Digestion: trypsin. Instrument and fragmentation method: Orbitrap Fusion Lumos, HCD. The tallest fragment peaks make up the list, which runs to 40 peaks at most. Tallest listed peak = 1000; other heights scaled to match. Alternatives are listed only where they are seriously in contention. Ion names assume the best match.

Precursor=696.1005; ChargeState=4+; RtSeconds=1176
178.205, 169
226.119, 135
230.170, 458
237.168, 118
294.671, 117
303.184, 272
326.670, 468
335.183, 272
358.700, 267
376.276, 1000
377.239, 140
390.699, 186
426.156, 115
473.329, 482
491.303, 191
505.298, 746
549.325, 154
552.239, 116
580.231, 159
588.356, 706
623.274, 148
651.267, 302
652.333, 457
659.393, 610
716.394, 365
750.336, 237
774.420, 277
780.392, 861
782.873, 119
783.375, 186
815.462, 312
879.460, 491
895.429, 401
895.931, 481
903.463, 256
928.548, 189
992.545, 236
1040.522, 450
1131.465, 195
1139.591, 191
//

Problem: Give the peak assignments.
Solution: 376.276 = y1+, 780.392 = b4+, 505.298 = b2+, 588.356 = y3+, 659.393 = y4+, 879.460 = b5+, 895.931 = y14++ isotope, 230.170 = intact tag, 652.333 = b3+, 1040.522 = y7+, 895.429 = y14++, 716.394 = b4-CH4SO+, 815.462 = b5-CH4SO+, 651.267 = PQC(cam)GHA internal, 774.420 = y5+, 903.463 = y6+, 992.545 = b6+, 491.303 = y2+, 1139.591 = y8+, 928.548 = b6-CH4SO+, 783.375 = y12++ isotope, 580.231 = PQC(cam)GH internal, 377.239 = b1+, 226.119 = PQ internal, 782.873 = y12++, 426.156 = C(cam)GHA internal

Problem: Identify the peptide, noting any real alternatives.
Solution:
1. (tmt)-FQM(ox)QVLPQC(cam)GHAVHEDAPDK(tmt) (0.99)

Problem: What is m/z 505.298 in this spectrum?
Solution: That peak, m/z 505.298, is b2+: the first 2 residues (FQ), charge 1+.

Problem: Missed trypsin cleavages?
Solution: Zero.

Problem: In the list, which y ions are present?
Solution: y1, y2, y3, y4, y5, y6, y7, y8, y12 and y14.

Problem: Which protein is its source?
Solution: Protein phosphatase methylesterase 1 (Ppme1, Q8BVQ5), residues 339 to 358.